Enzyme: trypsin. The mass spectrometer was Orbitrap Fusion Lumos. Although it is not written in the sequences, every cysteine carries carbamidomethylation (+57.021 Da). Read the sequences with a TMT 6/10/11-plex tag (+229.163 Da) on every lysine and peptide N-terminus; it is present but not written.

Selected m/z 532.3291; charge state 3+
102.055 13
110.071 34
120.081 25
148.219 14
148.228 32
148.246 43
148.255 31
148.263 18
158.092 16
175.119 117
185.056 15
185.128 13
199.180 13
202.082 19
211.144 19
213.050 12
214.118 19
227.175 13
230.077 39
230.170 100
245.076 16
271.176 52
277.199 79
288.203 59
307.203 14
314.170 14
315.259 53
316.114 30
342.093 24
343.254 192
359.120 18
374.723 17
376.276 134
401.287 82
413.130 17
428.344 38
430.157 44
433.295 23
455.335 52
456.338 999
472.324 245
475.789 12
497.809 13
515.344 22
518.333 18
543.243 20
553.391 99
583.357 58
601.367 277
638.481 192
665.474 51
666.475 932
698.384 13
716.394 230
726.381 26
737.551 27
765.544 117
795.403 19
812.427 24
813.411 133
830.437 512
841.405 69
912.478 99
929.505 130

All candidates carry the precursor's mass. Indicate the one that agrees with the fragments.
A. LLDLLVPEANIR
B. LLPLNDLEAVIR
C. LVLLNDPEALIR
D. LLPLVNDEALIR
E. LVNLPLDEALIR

Which one? D, LLPLVNDEALIR.

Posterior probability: 0.99
Ions assigned: imm(E) (102.055), y1-NH3 (158.092), y1 (175.119), internal-AL (185.128), internal-LI-CO (199.180), internal-ND-CO (202.082), internal-LP (211.144), internal-VN (214.118), internal-LI (227.175), internal-ND (230.077), cleaved tag (230.170), internal-DE (245.076), y2-NH3 (271.176), y2 (288.203), internal-EAL (314.170), a1 (315.259), internal-DEA (316.114), b1 (343.254), internal-NDE (359.120), y3 (401.287), a2 (428.344), internal-NDEA (430.157), b2 (456.338), y4 (472.324), b3 (553.391), y5-H2O (583.357), y5 (601.367), a4 (638.481), b4 (666.475), y6-H2O (698.384), y6 (716.394), a5 (737.551), b5 (765.544), y7-H2O (812.427), y7-NH3 (813.411), y7 (830.437), y8-NH3 (912.478), y8 (929.505)